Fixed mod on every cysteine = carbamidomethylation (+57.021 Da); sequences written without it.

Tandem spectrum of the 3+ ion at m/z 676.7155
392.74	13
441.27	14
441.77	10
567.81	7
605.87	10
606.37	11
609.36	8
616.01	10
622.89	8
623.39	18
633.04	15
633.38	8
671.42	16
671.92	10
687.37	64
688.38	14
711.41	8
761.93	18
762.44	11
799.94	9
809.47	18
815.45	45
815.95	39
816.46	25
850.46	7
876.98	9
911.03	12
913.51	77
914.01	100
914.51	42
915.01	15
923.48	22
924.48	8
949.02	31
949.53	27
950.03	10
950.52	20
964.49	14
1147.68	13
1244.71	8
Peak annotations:
1147.68 y11
1244.71 y12
622.89 y12^2
671.42 y13^2
911.03 y18^2
687.37 b7
392.74 b8^2
441.27 b9^2
815.45 b16^2
913.51 b18^2
609.36 b18^3
949.02 b19^2
633.38 b19^3
688.38 b7 M+1
Proposed sequence: AHPPNLGPPPPLRVGEPVAL, probability 0.90
Chemical formula: C94H150N26O24
Precursor error: -3.4 ppm
Matched intensity: 40%
Bond coverage: 7 of 19
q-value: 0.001
From protein: Splicing factor 3B subunit 2 (SF3B2, Q13435)
Peptide ends: one end was not made by the enzyme
Stretches of unproven order: A1-H2, P3-G7, P10-E16, P17-V18

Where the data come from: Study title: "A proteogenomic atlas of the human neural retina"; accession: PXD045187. Sample from Homo sapiens. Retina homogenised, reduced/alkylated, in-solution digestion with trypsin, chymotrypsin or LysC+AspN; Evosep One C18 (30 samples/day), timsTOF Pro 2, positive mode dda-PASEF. Experimental condition: material: neural retina; clinical group: healthy (no visual impairment). Proteolytic enzyme: chymotrypsin. The data come from timsTOF Pro 2. Fragment tolerance: 0.5 m/z.